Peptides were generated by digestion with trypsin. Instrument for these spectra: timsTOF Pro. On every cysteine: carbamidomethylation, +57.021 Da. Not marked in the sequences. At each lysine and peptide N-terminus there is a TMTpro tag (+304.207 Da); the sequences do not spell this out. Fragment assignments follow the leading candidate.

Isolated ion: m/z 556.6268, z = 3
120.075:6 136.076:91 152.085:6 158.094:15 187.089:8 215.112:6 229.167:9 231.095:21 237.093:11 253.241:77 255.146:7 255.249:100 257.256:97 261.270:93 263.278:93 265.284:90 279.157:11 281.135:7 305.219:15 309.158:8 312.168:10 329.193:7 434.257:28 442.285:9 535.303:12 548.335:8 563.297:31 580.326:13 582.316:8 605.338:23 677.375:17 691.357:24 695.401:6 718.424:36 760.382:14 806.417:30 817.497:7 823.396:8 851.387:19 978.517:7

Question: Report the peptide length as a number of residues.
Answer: The peptide has 11 residues.

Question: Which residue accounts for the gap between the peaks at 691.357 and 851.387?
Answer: The match is cysteine (C) with carbamidomethylation: gap 160.030, residue mass 160.031.

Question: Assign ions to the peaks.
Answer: 329.19 = y3 +GPR; 605.34 = y5 +YL; 718.42 = y6 +L; 817.50 = y7 +V; 434.26 = b1 +E; 563.30 = b2 +E; 691.36 = b3 +Q; 851.39 = b4 +C; 158.09 = y1-NH3; 255.15 = y2-NH3; 312.17 = y3-NH3; 535.30 = a2; 823.40 = a4; 136.08 = Imm-Y

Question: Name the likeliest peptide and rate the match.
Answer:
  EEQCVLYLGPR | confident, 99%

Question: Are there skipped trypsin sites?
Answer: Zero.